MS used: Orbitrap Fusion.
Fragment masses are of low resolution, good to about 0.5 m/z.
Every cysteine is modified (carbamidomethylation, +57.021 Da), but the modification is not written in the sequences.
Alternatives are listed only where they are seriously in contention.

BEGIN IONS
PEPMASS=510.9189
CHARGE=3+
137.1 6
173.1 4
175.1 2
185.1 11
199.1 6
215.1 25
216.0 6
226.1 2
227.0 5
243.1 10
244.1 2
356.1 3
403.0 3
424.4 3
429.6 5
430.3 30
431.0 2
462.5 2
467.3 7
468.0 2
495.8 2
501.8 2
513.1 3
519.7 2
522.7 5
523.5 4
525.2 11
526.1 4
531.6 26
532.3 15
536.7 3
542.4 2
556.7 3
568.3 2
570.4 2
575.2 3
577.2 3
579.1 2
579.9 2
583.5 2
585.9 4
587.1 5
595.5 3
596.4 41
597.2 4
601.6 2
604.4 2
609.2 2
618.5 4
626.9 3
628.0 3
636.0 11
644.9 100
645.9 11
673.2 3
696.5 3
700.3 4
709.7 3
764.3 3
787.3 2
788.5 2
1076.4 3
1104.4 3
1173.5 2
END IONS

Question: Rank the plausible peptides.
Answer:
1. LEPEEQNR[Label:13C(6)15N(4)]PNER[Label:13C(6)15N(4)] - 0.99

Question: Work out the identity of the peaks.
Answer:
185.1: y1+
525.2: y4+
531.6: y8++
596.4: y9++
644.9: y10++
430.3: y10+++
243.1: b2+
609.2: b10++
636.0: y10-H2O++
215.1: a2+ or y3++
526.1: y4+ isotope

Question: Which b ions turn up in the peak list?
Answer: b2 and b10.